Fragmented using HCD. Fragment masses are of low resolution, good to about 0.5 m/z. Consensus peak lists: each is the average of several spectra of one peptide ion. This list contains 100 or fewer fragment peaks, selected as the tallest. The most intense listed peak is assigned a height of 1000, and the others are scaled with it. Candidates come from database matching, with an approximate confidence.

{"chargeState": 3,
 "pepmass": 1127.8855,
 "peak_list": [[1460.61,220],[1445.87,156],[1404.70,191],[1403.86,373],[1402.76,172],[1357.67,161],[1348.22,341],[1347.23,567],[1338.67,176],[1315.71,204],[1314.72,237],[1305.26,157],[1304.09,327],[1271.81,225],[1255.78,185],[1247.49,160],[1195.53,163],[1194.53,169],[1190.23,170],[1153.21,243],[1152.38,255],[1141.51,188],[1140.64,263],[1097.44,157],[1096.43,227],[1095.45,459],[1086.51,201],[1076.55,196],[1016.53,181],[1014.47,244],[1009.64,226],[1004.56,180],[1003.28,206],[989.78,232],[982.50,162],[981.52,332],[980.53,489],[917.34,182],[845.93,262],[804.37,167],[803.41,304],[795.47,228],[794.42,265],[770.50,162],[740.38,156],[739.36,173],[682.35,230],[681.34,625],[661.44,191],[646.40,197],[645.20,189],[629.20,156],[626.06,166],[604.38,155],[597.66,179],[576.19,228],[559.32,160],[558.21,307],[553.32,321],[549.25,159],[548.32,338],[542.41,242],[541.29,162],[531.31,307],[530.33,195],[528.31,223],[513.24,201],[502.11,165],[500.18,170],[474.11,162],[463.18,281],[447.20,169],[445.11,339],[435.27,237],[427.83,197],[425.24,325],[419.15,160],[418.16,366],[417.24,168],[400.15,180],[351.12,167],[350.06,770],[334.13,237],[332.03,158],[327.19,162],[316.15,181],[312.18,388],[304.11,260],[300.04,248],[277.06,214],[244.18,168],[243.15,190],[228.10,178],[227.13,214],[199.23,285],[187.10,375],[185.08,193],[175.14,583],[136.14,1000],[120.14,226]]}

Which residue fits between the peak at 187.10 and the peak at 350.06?
Observed difference: 162.96. Matching residue: tyrosine (Y). Residue mass: 163.06.

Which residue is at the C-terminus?
The residue is arginine (R).

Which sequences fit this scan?
EGYLLLSNLVEDQM[Oxidation]AGTSSYVDWIQQIHR, 0.99

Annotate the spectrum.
{"imm. Y": 136.14, "y1": 175.14, "b2": 187.10, "y2": 312.18, "b3": 350.06, "b3 iso1": 351.12, "y3": 425.24, "b4": 463.18, "y8 2+ or a5": 548.32, "y4": 553.32, "b5": 576.19, "y5": 681.34, "y5 iso1": 682.35, "y6": 794.42, "y7": 980.53, "y7 iso1": 981.52, "y8": 1095.45, "y8 iso1": 1096.43, "y19 2+": 1140.64, "y20 2+": 1190.23, "y9": 1194.53, "y22 2+": 1304.09, "y23 2+": 1347.23, "y10": 1357.67, "y24 2+": 1403.86}

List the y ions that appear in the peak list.
y1, y2, y3, y4, y5, y6, y7, y8, y9, y10, y19, y20, y22, y23 and y24.

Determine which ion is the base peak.
That peak, m/z 136.14, is imm. Y: the immonium ion of tyrosine.

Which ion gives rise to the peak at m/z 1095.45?
The peak at m/z 1095.45 comes from y8, that is, the last 8 residues (DWIQQIHR), charge 1+.

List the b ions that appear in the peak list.
b2, b3, b4 and b5.